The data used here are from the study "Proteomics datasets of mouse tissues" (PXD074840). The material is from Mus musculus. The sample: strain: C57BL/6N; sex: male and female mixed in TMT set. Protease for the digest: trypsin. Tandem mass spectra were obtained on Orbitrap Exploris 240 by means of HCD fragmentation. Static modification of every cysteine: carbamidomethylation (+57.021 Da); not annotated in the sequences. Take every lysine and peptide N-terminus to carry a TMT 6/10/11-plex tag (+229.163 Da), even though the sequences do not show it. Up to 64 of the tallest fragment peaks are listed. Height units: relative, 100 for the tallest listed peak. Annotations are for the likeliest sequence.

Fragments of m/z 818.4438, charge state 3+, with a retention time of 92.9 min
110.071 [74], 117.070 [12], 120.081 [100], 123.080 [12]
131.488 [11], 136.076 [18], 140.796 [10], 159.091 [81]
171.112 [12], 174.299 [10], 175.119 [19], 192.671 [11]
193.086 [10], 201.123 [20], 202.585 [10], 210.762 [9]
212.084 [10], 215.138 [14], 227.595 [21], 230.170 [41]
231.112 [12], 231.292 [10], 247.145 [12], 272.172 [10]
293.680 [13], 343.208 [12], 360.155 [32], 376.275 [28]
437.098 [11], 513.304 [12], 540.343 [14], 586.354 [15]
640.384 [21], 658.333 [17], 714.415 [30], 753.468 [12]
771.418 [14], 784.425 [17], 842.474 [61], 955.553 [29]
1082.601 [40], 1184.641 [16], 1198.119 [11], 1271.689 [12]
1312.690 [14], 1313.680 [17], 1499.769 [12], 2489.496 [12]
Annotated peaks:
mz,ion
159.09,imm(W)
842.47,b5
230.17,tag ion
1082.60,y9
714.42,b4
955.55,b6
175.12,y1
658.33,y5
586.35,b3
771.42,y6
1312.69,y11
343.21,y3
272.17,y2
Candidates:
- GLWQQLWETPTLLWEAPR (0.99)
Backbone bonds with an ion: 11 of 17
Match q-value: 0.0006
Protein match: Lipase maturation factor 2 (Lmf2, Q8C3X8)
Neutral mass: 2452.310 Da